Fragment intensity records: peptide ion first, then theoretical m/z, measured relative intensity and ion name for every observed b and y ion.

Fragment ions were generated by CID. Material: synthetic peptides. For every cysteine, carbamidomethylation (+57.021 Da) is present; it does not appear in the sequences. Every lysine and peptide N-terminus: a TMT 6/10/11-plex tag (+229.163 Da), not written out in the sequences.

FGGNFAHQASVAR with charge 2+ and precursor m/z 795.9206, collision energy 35
246.156	3	y2
345.224	5	y3
377.239	31	b1
384.709	2	y7++
432.257	13	y4
434.260	16	b2
480.748	35	b7++
491.282	12	b3
503.294	21	y5
544.777	100	b8++
579.294	5	y11++
580.296	51	b9++
605.324	59	b4
607.805	12	y12++
623.812	37	b10++
631.352	33	y6
673.346	11	b11++
708.865	29	b12++
752.393	82	b5
768.411	70	y7
823.430	99	b6
839.448	54	y8
960.489	63	b7
986.517	38	y9
1088.547	34	b8
1100.560	15	y10
1157.581	25	y11
1159.585	19	b9
1214.603	95	y12
1246.617	8	b10
1345.685	12	b11
1416.722	42	b12

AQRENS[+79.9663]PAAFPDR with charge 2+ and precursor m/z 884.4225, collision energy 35
301.207	2	b1
387.199	13	y3
429.266	2	b2
534.267	31	y4
546.755	1	b7++
585.367	5	b3
605.304	10	y5
617.793	2	b9++
676.341	3	y6
691.327	2	b10++
714.410	11	b4
739.853	2	b11++
773.394	100	y7
797.367	7	b12++
828.453	15	b5
940.392	2	y8
995.451	4	b6
1054.435	4	y9
1163.541	8	b8
1234.578	26	b9
1381.646	17	b10
1478.699	1	b11
1593.726	34	b12

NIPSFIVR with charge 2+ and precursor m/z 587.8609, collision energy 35
175.119	9	y1
274.187	2	y2
344.213	57	b1
359.716	1	y6++
387.271	3	y3
416.258	2	y7++
457.297	57	b2
534.340	9	y4
554.350	2	b3
621.372	3	y5
641.382	10	b4
718.425	100	y6
788.450	47	b5
831.509	26	y7
901.534	48	b6
1000.603	32	b7

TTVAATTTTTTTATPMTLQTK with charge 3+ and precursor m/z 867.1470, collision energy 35
331.218	1	b1
376.276	25	y1
432.266	1	b2
477.323	14	y2
524.307	19	y7++
531.334	6	b3
574.831	14	y8++
602.371	2	b4
605.382	19	y3
610.350	5	y9++
660.873	6	y10++
673.408	36	b5
711.397	4	y11++
718.466	20	y4
761.921	6	y12++
774.456	10	b6
812.445	11	y13++
819.514	14	y5
875.504	5	b7
950.554	9	y6
964.016	6	y16++
976.551	9	b8
999.535	2	y17++
1035.053	5	y18++
1047.607	100	y7
1077.599	9	b9
1084.588	1	y19++
1135.112	4	y20++
1148.655	37	y8
1178.647	7	b10
1219.692	17	y9
1279.694	5	b11
1320.740	5	y10
1380.742	5	b12
1421.787	2	y11
1451.779	6	b13
1552.827	15	b14

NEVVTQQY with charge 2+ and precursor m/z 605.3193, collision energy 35
182.081	2	y1
310.140	20	y2
344.213	1	b1
438.198	8	y3
473.256	4	b2
539.246	44	y4
572.324	20	b3
638.314	10	y5
671.393	100	b4
737.383	3	y6
772.440	29	b5
900.499	45	b6
1028.557	3	b7

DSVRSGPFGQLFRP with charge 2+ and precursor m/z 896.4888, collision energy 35
345.197	5	b1
432.229	1	b2
531.298	2	b3
630.830	2	b10++
631.344	3	y11++
680.878	2	y12++
687.399	7	b4
717.404	3	y6
724.394	100	y13++
760.907	6	b12++
774.431	6	b5
831.452	13	b6
838.957	47	b13++
864.473	8	y7
961.525	3	y8
1018.547	6	y9
1075.573	1	b8
1105.579	9	y10
1132.595	1	b9
1260.653	1	b10
1447.781	2	y13
1520.806	2	b12

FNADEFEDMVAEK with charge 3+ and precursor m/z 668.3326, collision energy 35
338.216	2	y4++
376.276	49	y1
377.239	10	b1
461.249	2	y6++
491.282	2	b2
505.318	73	y2
525.771	2	y7++
562.319	4	b3
576.355	100	y3
599.305	51	y8++
675.424	14	y4
677.346	8	b4
806.464	14	y5
813.880	4	y12++
953.457	10	b6
1082.499	4	b7
1197.526	20	b8
1328.567	6	b9

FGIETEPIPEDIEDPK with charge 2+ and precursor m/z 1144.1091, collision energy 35
376.276	8	y1
377.239	2	b1
434.260	2	b2
473.328	100	y2
547.344	4	b3
588.355	4	y3
676.387	10	b4
717.398	2	y4
777.434	7	b5
830.482	7	y5
906.477	31	b6
945.509	3	y6
1003.530	5	b7
1074.552	1	y7
1116.614	30	b8
1171.604	19	y8
1342.709	4	b10
1381.741	20	y10
1457.736	15	b11
1570.820	3	b12
1611.832	3	y12
1699.863	3	b13
1740.874	2	y13
1814.890	74	b14
1910.980	2	y15
1911.943	2	b15

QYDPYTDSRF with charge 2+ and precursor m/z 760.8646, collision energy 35
358.229	5	b1
409.219	33	y3
521.292	3	b2
636.319	100	b3
678.325	7	b9++
733.372	1	b4
885.410	89	y7
896.435	3	b5
997.483	1	b6
1000.437	2	y8
1112.510	40	b7
1163.500	3	y9